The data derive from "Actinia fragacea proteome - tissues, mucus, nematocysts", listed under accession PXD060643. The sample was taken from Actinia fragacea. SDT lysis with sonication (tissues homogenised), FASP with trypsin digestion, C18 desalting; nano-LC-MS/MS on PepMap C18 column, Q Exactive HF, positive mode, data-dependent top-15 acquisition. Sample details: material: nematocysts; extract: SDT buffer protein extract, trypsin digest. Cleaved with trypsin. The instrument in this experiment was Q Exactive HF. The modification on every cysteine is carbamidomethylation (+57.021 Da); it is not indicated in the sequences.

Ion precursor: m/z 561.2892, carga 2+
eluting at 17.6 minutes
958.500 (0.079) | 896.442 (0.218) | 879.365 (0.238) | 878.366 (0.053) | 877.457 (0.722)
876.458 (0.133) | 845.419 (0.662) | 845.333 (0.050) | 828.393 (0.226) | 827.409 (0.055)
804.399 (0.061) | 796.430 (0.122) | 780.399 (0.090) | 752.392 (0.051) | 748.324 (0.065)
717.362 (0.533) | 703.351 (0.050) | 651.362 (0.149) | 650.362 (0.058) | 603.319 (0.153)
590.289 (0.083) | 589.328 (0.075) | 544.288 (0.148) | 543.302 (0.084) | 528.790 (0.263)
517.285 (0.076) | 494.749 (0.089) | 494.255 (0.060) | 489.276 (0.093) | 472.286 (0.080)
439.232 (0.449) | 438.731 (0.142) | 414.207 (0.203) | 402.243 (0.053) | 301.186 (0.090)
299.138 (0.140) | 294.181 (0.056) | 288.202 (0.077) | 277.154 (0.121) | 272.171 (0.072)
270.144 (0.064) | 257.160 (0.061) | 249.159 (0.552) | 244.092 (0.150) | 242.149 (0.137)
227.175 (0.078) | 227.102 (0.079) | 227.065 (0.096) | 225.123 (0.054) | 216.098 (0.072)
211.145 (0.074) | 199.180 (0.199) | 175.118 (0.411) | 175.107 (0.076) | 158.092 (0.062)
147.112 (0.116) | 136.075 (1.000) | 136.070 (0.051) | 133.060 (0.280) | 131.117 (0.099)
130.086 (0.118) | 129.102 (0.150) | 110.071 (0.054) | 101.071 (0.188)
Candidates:
#1 YLQNNSNIR, probability 99%
PTMs: none | Monoisotopic mass: 1120.5625 Da | Error: +1.2 ppm | Explained intensity: 44% | Observed mass: 1120.564 Da | Order taken from the database: none
Interpreted peaks: {"101.071": "immonium Q", "136.075": "immonium Y", "158.092": "y1-17", "175.118": "y1", "242.149": "internal LQ", "249.159": "a2", "277.154": "b2", "288.202": "y2", "402.243": "y3", "414.207": "y7-18^2", "489.276": "y4", "603.319": "y5", "717.362": "y6", "827.409": "y7-18", "828.393": "y7-17", "845.419": "y7", "958.500": "y8"}